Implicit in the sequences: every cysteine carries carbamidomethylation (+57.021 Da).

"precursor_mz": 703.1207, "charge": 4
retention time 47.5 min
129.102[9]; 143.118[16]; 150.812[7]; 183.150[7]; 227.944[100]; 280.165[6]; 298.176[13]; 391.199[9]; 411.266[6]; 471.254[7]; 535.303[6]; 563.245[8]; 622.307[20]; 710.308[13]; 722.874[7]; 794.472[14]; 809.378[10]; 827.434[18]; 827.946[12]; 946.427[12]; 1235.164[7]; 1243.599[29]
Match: GLGLKEPVM[+15.9949]QSPLSLPSLHVFGDTDR (prob. 90%)
Cleavages seen: 9 of 25
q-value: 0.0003
Peak identities: 143.118 (a2), 280.165 (int. SPL-H2O), 298.176 (int. SPL), 391.199 (y3), 471.254 (b9²⁺), 563.245 (y5), 622.307 (y11²⁺), 710.308 (y6), 794.472 (b8), 809.378 (y7), 827.434 (y15²⁺), 946.427 (y8), 1243.599 (y11)

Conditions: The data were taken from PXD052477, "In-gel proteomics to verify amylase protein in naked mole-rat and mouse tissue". Species listed for the study: Mus musculus and Heterocephalus glaber. Digested with trypsin. Acquisition: HCD on Orbitrap Exploris 480.